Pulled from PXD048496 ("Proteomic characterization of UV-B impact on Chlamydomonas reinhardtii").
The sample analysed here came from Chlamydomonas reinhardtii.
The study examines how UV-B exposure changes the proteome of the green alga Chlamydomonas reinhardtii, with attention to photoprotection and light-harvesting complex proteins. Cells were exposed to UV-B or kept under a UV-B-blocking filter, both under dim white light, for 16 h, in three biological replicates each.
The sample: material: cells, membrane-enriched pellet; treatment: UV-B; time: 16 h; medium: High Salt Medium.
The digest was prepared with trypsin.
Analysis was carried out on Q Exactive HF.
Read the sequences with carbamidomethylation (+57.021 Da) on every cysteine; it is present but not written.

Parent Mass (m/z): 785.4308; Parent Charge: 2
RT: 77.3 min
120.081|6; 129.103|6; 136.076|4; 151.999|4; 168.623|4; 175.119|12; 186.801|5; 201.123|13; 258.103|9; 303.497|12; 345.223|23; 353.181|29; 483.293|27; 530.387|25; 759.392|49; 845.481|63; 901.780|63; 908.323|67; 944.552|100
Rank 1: (pyro)-QVAATTAVTSAAAVLGR - fairly confident
Modified residues: cyclisation to pyroglutamate on the N-terminus; Chemical formula: C67H116N20O23; Bond coverage: 5 of 16; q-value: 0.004; Protein: Sfi1 spindle body domain-containing protein (CHLRE_04g215800v5, A0A2K3DTQ9); Residues: 2088-2104; Order not shown by the fragments: Q1-A4, T5-A7, T9-V14, L15-G16
Peak annotations:
120.081|6 [?]; 129.103|6 [?]; 136.076|4 [?]; 151.999|4 [?]; 168.623|4 [?]; 175.119|12 [y1]; 186.801|5 [?]; 201.123|13 [internal VT]; 258.103|9 [?]; 303.497|12 [?]; 345.223|23 [y3]; 353.181|29 [b4]; 483.293|27 [?]; 530.387|25 [?]; 759.392|49 [?]; 845.481|63 [y9]; 901.780|63 [?]; 908.323|67 [?]; 944.552|100 [y10]